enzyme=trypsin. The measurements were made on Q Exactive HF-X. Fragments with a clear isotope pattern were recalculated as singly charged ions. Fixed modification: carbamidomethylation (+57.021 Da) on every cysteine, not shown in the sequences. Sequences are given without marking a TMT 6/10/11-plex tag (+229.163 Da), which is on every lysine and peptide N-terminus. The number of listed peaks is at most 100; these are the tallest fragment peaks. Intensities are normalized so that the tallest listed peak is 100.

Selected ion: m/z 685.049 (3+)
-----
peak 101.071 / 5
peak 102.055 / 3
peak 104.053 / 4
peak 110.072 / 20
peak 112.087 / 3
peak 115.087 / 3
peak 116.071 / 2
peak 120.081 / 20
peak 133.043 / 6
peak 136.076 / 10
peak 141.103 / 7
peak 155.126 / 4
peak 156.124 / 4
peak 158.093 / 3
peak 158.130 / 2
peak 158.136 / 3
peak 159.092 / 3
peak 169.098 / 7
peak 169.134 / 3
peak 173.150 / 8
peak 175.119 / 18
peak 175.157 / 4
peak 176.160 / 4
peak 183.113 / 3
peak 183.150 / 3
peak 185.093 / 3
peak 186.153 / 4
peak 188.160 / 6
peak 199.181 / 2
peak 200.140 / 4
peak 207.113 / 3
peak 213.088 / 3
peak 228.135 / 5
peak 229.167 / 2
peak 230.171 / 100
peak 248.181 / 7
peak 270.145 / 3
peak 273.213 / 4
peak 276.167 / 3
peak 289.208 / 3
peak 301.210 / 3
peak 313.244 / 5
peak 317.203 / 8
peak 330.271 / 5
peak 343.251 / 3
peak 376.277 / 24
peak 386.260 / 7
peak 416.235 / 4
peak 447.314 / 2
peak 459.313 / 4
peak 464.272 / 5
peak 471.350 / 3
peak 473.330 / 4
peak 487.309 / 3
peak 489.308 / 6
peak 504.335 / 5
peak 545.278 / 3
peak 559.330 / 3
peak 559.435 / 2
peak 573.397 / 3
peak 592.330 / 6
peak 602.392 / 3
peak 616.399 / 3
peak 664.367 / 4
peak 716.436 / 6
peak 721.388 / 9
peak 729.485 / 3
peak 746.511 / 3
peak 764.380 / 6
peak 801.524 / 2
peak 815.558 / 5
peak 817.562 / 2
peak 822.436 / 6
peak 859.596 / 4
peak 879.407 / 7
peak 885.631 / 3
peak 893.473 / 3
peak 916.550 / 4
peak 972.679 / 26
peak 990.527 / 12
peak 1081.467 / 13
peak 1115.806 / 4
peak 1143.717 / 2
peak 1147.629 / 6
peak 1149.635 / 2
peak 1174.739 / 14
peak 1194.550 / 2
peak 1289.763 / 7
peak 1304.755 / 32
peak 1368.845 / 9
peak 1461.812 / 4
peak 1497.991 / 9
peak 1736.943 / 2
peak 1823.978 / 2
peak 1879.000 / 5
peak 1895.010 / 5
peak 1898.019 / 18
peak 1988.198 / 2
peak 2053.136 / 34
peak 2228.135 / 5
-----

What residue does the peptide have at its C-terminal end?
R = arginine.

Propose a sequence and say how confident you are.
SFQGDDSDLLLKTR [very high]

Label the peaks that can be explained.
175.119 y1, 276.167 y2, 746.511 y4, 859.596 y5, 972.679 y6, 1174.739 y8, 1289.763 y9, 1461.812 y11, 1736.943 y13, 317.203 b1, 464.272 b2, 592.330 b3, 764.380 b5, 879.407 b6, 1081.467 b8, 1194.550 b9, 158.093 y1-NH3, 616.399 y3-NH3, 729.485 y4-NH3, 289.208 a1, 2053.136 parent, 101.071 Imm-Q, 112.087 Imm-R-NH3, 120.081 Imm-F, 230.171 cleaved tag

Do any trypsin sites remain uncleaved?
1, after K12.

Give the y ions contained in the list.
y1, y2, y4, y5, y6, y8, y9, y11 and y13.

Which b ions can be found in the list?
b1, b2, b3, b5, b6, b8 and b9.

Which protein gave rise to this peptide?
LIM and calponin homology domains-containing protein 1 (LIMCH1, Q9UPQ0), residues 875 to 888.